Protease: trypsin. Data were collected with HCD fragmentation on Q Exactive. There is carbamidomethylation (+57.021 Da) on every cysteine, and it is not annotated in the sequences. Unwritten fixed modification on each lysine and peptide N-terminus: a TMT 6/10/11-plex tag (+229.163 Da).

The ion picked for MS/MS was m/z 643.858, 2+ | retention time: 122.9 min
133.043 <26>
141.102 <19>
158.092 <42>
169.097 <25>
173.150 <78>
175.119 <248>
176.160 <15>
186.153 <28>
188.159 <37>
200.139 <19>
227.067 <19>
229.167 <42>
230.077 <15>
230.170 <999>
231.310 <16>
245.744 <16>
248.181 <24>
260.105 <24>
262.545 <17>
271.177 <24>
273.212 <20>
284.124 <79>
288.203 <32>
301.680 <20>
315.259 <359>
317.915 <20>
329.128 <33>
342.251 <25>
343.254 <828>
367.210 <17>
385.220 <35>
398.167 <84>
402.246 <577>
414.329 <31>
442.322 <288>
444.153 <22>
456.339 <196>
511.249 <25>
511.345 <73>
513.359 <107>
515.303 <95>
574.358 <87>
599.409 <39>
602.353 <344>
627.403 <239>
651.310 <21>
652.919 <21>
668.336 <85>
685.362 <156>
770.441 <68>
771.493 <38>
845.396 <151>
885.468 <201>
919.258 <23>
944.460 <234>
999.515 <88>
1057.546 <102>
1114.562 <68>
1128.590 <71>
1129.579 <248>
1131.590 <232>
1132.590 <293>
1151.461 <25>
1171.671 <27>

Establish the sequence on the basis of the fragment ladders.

From precursor m/z 643.858 and charge 2+, the neutral mass comes to 1285.701 Da.

y ions: C-terminus first, starting mass water plus a proton (19.018):
y1 175.119: +156.101 = R
y2 288.203: +113.084 = L/I
y3 402.246: +114.043 = N
y 685.362: +283.116 = a gap, perhaps P + W
y 845.396: +160.034 = C(+57.02)
y 944.460: +99.064 = V
Last y -> MH+ (whole peptide): 342.25 = L/I with the terminal +229.16

Series: b; read from: N-terminus; start: a proton (1.007):
b1 343.254: +342.247 = L/I with the terminal +229.16
b2 442.322: +99.068 = V
b3 602.353: +160.031 = C(+57.02)
b5 770.441: +168.088 = a gap, perhaps A + P
b6 885.468: +115.027 = D
b7 999.515: +114.047 = N
Step from the final b ion to the whole peptide (MH+ - H2O): 269.18 = a gap, perhaps L/I + R

So far the sequence reads LVC{168.088}DNLR, with masses in place of the unread parts. Leu and Ile weigh the same, so both are written L.

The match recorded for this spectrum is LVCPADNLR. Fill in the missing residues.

168.088 Da is PA, whose residues add up to 168.090.
Peptide mass: 1285.702 Da (calculated).

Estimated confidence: 0.99
Fragment annotation:
ion	m/z
Imm-C(cam)	133.043
int PA-CO	141.102
y1-NH3	158.092
int PA	169.097
y1	175.119
int DN	230.077
cleaved tag	230.170
int VC	260.105
y2-NH3	271.177
int PAD	284.124
y2	288.203
a1	315.259
int CPA	329.128
b1	343.254
y3-NH3	385.220
int PADN	398.167
y3	402.246
a2	414.329
b2	442.322
int CPAD	444.153
int PADNL	511.249
a3	574.358
b3	602.353
y6-NH3	668.336
y6	685.362
b5	770.441
y7	845.396
b6	885.468
y8	944.460
b7	999.515